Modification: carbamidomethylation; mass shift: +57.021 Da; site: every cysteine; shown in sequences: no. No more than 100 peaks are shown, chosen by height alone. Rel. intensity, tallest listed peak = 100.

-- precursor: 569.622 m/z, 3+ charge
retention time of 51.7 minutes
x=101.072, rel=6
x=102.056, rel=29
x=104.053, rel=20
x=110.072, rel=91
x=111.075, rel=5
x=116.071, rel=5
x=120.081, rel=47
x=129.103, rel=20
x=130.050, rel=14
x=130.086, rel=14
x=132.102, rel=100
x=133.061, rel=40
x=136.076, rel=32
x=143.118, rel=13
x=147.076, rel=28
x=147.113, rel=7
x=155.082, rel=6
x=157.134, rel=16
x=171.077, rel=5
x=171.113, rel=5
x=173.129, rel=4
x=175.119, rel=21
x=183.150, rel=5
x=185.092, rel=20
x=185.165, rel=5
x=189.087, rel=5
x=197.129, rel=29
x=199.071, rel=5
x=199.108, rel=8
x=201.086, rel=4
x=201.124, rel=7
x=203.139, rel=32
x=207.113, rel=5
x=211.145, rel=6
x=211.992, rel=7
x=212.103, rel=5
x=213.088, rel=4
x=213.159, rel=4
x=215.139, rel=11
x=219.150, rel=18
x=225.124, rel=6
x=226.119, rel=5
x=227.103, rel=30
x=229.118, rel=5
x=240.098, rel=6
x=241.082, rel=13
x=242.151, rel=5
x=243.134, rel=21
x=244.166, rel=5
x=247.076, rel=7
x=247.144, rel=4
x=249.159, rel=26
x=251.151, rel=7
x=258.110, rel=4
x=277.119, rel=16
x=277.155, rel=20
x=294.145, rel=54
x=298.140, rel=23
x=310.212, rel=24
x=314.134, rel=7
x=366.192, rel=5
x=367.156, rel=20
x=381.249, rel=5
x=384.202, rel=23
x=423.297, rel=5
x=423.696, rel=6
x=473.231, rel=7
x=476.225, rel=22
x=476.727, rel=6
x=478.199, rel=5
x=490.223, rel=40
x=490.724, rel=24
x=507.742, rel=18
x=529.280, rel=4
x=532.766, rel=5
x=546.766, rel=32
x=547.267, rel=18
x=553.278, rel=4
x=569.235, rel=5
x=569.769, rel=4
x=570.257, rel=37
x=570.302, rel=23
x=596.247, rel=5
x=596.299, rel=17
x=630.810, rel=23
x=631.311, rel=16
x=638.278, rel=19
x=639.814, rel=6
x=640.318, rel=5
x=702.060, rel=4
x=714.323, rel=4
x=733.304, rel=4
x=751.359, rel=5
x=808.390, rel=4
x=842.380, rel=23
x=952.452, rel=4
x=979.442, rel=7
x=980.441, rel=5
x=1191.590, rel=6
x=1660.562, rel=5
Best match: FVHSENQHLVSPEAL, probability 99%
Mods: none | Calculated mass: 1705.8424 Da | Explained intensity: 42% | Backbone bonds with an ion: 10 of 14 | Neutral mass: 1705.844 Da | Termini: one end was not made by the enzyme | Order not shown by the fragments: F1-V2, S4-N6, P12-E13
Fragment annotation: 132.102 [y1]; 203.139 [y2]; 247.144 [b2]; 384.202 [b3]; 714.323 [b6]; 842.380 [b7]; 979.442 [b8]; 490.223 [b8++]; 546.766 [b9++]; 1191.590 [b10]; 596.299 [b10++]; 639.814 [b11++]; 366.192 [b3-H2O]; 630.810 [b11-H2O++]; 219.150 [a2]; 298.140 [internal-PEA]; 314.134 [internal-SPE]; 101.072 [imm Q]; 102.056 [imm E]; 110.072 [imm H]; 120.081 [imm F]; 111.075 [imm H isotope]; 490.724 [b8++ isotope]; 547.267 [b9++ isotope]; 631.311 [b11-H2O++ isotope]; 640.318 [b11++ isotope]; 980.441 [b8 isotope]

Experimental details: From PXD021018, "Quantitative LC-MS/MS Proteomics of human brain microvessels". The biological material was derived from Homo sapiens. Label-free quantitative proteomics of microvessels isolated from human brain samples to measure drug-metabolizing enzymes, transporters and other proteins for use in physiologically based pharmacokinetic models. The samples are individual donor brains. Recorded for this sample: material: brain microvessels; extract: tryptic peptides (FASP). Proteins were digested with trypsin. The fragmentation method was HCD, and the measurements were made on Q Exactive HF.